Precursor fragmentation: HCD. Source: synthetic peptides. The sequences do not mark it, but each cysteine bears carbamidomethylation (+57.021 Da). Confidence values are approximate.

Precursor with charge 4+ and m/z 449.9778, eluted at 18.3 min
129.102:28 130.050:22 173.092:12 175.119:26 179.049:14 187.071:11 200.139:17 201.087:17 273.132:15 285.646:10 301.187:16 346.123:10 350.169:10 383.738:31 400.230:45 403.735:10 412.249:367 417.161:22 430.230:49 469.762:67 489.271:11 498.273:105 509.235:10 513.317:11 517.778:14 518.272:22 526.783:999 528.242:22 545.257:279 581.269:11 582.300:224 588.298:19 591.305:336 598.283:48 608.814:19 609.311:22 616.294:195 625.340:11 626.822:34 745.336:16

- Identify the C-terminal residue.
  That is arginine (R).

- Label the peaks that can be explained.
  y1 +R = 175.12; y3 +PQ = 400.23; y4 +L = 513.32; y6++ +PR = 383.74; y7++ +G = 412.25; y8++ +D = 469.76; y9++ +G = 498.27; y10++ +G = 526.78; y11++ +E = 591.31; y12++ +A = 626.82; b2 +KA = 200.14; b3 +T = 301.19; b4 +E = 430.23; b5 +D = 545.26; b5++ = 273.13; b6 +A = 616.29; b7 +E = 745.34; y7-NH3++ = 403.74; y9-H2O++ = 489.27; y10-H2O++ = 517.78; y10-NH3++ = 518.27; y11-H2O++ = 582.30; b6-H2O = 598.28; a6 = 588.30; AT internal = 173.09; DA internal = 187.07; AE internal = 201.09; TED internal = 346.12; ATED internal = 417.16

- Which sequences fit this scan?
  #1 KATEDAEGGDGPRLPQR (0.99)

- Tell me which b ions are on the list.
  b2, b3, b4, b5, b6 and b7.

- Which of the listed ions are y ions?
  y1, y3, y4, y6, y7, y8, y9, y10, y11 and y12.